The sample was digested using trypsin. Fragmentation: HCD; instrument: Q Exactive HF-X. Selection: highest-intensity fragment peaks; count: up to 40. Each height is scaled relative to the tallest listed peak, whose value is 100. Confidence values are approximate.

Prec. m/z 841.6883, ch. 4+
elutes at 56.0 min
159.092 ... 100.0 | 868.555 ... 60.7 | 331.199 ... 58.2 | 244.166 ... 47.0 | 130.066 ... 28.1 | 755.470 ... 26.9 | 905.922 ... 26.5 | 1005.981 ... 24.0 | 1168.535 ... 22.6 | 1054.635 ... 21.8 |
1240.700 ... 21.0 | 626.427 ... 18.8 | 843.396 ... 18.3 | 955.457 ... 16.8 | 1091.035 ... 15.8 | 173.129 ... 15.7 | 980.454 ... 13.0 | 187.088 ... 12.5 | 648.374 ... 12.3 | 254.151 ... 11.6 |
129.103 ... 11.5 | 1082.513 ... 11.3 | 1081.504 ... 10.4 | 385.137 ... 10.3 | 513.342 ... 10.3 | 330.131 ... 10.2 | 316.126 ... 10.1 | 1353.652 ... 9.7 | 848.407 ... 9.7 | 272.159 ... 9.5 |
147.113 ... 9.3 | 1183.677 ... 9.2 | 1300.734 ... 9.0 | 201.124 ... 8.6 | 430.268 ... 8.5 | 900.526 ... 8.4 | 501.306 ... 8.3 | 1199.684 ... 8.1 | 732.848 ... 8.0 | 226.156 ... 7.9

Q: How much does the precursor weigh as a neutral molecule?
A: Multiplying (m/z − 1.00728) by 4 gives a neutral mass of 3362.724 Da.

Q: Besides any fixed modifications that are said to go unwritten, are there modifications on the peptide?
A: The answer is yes: carbamidomethylation on K19 and carbamidomethylation on C23.

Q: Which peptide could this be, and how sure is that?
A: KGLTLIELWEGLTVDDVQK(cam)STGC(cam)DFAVSPK [90%]

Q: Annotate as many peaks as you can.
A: y1-H2O at 129.103 | y1 at 147.113 | W immonium at 159.092 | int. TV-CO at 173.129 | int. TV at 201.124 | y2-H2O at 226.156 | y2 at 244.166 | int. VDD at 330.131 | y3 at 331.199 | y4 at 430.268 | y5 at 501.306 | b5 at 513.342 | b6 at 626.427 | y6 at 648.374 | y13-NH3^2+ at 732.848 | b7 at 755.470 | y15^2+ at 848.407 | b8 at 868.555 | y16^2+ at 905.922 | y17^2+ at 955.457 | y9 at 980.454 | y18^2+ at 1005.981 | b9 at 1054.635 | y10 at 1081.504 | y20-NH3^2+ at 1082.513 | y20^2+ at 1091.035 | y11 at 1168.535 | b10 at 1183.677 | b11 at 1240.700 | y12 at 1353.652

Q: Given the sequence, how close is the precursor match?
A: The calculated value is m/z 841.6840, and the resulting error is +5.1 ppm.

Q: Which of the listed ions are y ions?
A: y1, y2, y3, y4, y5, y6, y9, y10, y11, y12, y15, y16, y17, y18 and y20.